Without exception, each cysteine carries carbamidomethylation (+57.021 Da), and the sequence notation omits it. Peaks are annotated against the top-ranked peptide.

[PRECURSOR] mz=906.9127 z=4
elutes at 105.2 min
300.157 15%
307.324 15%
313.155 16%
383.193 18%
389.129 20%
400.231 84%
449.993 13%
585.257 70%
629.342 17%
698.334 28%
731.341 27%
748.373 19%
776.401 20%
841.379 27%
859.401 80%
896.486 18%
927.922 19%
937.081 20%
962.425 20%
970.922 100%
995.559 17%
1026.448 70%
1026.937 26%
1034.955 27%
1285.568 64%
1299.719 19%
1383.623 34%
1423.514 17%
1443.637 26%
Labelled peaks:
y3 +PQR: 400.231
y5 +TQ: 629.342
y6 +F: 776.401
y15(2+): 970.922
y16(2+) +Q: 1034.955
y21(2+): 1285.568
y23(2+) +PV: 1383.623
b3 +LDA: 300.157
b7: 731.341
b8 +Q: 859.401
b14: 1443.637
y11-NH3(2+): 698.334
y15-NH3(2+): 962.425
y16-NH3(2+): 1026.448
b8-H2O: 841.379
internal-SDAD: 389.129
Proposed peptide: LDAATMQQPVSDADIQSYYDQHQDQFTQPQR - tentative, 45%; or LDAATMQQPVSDADLQSYYDQHQDQFTQPQR - tentative, 45%

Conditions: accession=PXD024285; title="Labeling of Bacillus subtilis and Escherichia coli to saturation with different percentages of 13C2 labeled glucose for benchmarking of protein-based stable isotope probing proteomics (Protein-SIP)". Species in the dataset: Escherichia coli and Bacillus subtilis subsp. subtilis 6051-HGW. Cell pellets lysed in SDS/DTT buffer at 95 °C, FASP tryptic digestion; 400-800 ng peptides on C18 precolumn and 50 cm PepMap C18 column, 140 min gradient, Q Exactive Plus, MS1 resolution 70,000, data-dependent MS/MS. Sample details: strain: K12; material: cells; medium: M9 minimal medium with glucose; treatment: glucose-2-13C labeling; dose: 0% 13C2 glucose (natural abundance). Digestion was done with trypsin. Run on Q Exactive Plus, fragmented with HCD.